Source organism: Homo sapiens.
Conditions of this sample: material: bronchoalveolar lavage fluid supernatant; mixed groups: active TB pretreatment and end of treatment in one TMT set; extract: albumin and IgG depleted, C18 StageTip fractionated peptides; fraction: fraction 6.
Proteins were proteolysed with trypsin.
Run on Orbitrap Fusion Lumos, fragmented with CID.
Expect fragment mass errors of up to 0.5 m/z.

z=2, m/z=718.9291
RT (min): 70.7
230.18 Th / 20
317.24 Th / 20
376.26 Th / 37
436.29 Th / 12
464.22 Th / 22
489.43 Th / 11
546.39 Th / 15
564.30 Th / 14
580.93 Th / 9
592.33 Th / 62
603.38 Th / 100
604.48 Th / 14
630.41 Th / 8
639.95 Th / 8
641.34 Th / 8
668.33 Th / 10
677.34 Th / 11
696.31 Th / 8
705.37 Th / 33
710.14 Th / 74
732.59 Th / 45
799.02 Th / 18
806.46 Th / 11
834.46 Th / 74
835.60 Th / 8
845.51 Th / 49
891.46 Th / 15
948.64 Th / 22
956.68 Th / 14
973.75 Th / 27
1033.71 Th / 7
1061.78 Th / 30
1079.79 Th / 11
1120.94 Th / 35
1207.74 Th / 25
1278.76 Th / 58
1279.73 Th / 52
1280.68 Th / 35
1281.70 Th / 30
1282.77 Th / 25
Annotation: y1 +K[TMT6plex] (376.26), y2 +L (489.43), y3 +G (546.39), y4 +G (603.38), y5 +E (732.59), y6 +L (845.51), y7 +Q (973.75), b1 +[TMT6plex]-S (317.24), b2 +F (464.22), b3 +Q (592.33), b4 +L (705.37), b5 +E (834.46), b6 +G (891.46), b7 +G (948.64), a2 (436.29), a3 (564.30), a5 (806.46), a8 (1033.71), prec-18^2+ (710.14), y4 13C (604.48), b5 13C (835.60)
Putative peptide: [TMT6plex]-SFQLEGGLK[TMT6plex] - high
Modified residues: a TMT 6/10/11-plex tag on the N-terminus and a TMT 6/10/11-plex tag on K9
Chemical formula: C60[13C]8H111N13[15N]2O18
Mass error: -0.3 ppm
Cleavages seen: 8 of 8
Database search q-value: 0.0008
From protein: Alpha-2-macroglobulin (A2M, P01023)
Location: 180-188
Precursor neutral mass: 1435.844 Da
Termini: one end was not made by the enzyme